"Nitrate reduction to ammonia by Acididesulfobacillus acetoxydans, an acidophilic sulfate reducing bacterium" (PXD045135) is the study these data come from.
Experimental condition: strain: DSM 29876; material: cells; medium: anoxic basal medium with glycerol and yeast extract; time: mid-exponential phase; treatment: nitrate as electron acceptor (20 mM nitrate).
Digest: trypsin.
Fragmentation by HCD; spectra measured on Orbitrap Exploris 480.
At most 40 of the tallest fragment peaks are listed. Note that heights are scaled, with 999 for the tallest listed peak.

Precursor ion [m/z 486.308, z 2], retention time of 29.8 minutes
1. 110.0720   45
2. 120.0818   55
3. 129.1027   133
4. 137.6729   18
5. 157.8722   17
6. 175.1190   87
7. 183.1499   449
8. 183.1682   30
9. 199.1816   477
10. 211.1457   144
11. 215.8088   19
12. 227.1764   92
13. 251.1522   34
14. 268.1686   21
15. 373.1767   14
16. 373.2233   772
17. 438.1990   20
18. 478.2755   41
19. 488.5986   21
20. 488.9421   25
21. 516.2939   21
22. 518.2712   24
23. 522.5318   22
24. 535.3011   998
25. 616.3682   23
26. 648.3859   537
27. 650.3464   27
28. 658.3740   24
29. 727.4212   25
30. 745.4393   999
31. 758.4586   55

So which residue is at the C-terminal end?
It is arginine (R).

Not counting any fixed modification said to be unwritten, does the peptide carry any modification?
No, nothing to report.

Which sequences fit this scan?
LIPLGGFVR
Confidence: 99%
Close rivals: none found

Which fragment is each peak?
{"immonium F": 120.0818, "y1+": 175.1190, "int. IP-CO": 183.1499, "a2+": 199.1816, "int. IP": 211.1457, "b2+": 227.1764, "int. PLG": 268.1686, "y7++": 373.2233, "y4+": 478.2755, "y5-NH3+": 518.2712, "y5+": 535.3011, "y6+": 648.3859, "y7+": 745.4393}

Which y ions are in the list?
y1, y4, y5, y6 and y7.